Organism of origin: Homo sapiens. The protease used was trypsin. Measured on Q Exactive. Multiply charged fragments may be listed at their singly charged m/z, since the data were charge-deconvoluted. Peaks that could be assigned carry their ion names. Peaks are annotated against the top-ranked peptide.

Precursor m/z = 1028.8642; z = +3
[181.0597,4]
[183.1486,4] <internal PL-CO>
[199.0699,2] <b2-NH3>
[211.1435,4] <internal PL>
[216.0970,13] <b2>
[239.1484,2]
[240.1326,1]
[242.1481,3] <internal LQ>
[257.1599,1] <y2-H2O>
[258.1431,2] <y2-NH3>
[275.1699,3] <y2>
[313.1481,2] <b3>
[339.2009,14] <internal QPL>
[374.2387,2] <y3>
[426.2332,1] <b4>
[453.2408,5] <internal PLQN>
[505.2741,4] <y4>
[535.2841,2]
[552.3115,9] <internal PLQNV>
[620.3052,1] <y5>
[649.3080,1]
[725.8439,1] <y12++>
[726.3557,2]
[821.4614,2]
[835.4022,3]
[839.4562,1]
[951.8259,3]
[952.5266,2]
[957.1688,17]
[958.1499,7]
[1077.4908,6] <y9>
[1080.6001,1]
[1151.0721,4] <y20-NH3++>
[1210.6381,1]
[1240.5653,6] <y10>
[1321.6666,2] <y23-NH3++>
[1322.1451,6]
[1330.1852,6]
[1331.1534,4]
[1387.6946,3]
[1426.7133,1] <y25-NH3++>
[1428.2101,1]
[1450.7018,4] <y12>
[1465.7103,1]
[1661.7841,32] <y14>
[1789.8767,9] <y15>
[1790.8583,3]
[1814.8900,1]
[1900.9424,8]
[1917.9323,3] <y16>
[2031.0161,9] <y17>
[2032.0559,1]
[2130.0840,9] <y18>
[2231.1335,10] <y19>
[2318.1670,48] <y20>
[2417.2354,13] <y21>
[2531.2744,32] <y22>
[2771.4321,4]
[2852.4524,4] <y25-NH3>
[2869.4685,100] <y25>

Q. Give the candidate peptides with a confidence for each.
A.
1) SQPLQNVSTVLQKPNPLYNQNTDMVQK - 99%

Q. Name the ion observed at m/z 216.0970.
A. The peak at m/z 216.0970 is the ion b2, which here means the first 2 residues (SQ), charge 1+.

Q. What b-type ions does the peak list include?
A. b2, b3 and b4.

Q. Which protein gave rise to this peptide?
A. Isoform 2 of Clathrin interactor 1 (CLINT1, Q14677-2), residues 441 to 467.